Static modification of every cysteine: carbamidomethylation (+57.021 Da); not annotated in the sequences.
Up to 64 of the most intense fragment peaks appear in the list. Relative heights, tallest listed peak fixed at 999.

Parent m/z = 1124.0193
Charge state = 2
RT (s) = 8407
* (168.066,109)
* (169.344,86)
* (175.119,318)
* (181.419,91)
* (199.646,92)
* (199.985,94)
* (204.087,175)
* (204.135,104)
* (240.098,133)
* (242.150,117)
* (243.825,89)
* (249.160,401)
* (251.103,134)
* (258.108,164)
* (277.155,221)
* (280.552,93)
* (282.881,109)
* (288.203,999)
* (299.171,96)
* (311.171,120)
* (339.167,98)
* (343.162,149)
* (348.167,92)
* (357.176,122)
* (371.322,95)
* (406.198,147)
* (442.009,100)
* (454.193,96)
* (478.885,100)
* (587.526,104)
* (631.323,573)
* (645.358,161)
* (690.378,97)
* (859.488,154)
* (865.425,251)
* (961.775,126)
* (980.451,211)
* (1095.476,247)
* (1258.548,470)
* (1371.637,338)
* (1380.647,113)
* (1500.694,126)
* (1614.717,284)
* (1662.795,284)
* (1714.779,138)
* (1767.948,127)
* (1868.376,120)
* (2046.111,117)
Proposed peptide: YLEQVDQLYDDSFPMDIR
Probability: 0.99
Other possibilities: none close
Mods: none; Chemical formula: C100H147N23O34S; Calculated mass: 2246.0201 Da; Explained intensity: 60%; Bonds covered: 11 of 17; Organism: Sparus aurata
Annotated peaks: y1 = 175.119; int(EQ-18) = 240.098; int(QL) = 242.150; a2 = 249.160; int(EQ) = 258.108; b2 = 277.155; y2 = 288.203; int(EQV-18) = 339.167; int(QVD) = 343.162; int(EQV) = 357.176; b3 = 406.198; y5 = 631.323; y7 = 865.425; y8 = 980.451; y9 = 1095.476; y10 = 1258.548; y11 = 1371.637; y13 = 1614.717

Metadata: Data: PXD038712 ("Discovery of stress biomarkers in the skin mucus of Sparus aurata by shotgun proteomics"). The sample was obtained from Sparus aurata. The protease used was trypsin. Recorded on Q Exactive.